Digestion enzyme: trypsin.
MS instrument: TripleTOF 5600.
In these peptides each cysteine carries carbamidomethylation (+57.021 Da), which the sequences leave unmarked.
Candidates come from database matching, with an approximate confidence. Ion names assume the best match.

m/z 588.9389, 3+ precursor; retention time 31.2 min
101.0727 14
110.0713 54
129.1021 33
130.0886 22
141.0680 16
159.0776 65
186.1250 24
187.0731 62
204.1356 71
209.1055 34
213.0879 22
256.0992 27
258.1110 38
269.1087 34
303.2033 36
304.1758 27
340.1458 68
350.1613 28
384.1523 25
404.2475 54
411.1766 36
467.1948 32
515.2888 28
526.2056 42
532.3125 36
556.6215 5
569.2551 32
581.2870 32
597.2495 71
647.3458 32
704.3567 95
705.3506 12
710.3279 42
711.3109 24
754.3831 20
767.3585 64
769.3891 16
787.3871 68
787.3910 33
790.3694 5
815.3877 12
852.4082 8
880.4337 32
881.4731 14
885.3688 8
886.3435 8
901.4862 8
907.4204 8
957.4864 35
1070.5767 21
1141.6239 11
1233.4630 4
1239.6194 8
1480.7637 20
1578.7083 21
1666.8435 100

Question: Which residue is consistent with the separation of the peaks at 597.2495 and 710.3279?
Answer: A difference of 113.0784 is observed; it matches leucine or isoleucine (L/I), residue mass 113.0841.

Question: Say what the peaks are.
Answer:
204.1356: y(2) +GK
303.2033: y(3) +V
404.2475: y(4) +T
532.3125: y(5) +Q
647.3458: y(6) +D
704.3567: y(7) +G
885.3688: y(8) +T[+79.9663]
1239.6194: y(12)
1578.7083: y(15) +AMH
187.0731: b(2) +DA
258.1110: b(3) +A
526.2056: b(5) +MH
597.2495: b(6) +A
710.3279: b(7) +L
767.3585: b(8) +G
880.4337: b(9) +L
129.1021: y(1)-18
130.0886: y(1)-17
186.1250: y(2)-18
515.2888: y(5)-17
787.3910: y(8)-98
957.4864: y(10)-98
1070.5767: y(11)-98
1141.6239: y(12)-98
705.3506: y(14)-98(2+)
1480.7637: y(15)-98
159.0776: a(2)
569.2551: a(6)
209.1055: internal-HA
269.1087: internal-MH
340.1458: internal-AMH
101.0727: Imm-Q
110.0713: Imm-H

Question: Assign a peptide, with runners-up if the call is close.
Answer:
* DAAMHALGLT[+79.9663]GDQTVGK (near certain, 99%)

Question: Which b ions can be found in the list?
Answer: b2, b3, b5, b6, b7, b8 and b9.

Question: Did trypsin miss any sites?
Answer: It has none.

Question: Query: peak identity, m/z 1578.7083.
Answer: The m/z 1578.7083 peak is y(15), meaning the last 15 residues (AMHALGLTGDQTVGK), charge 1+.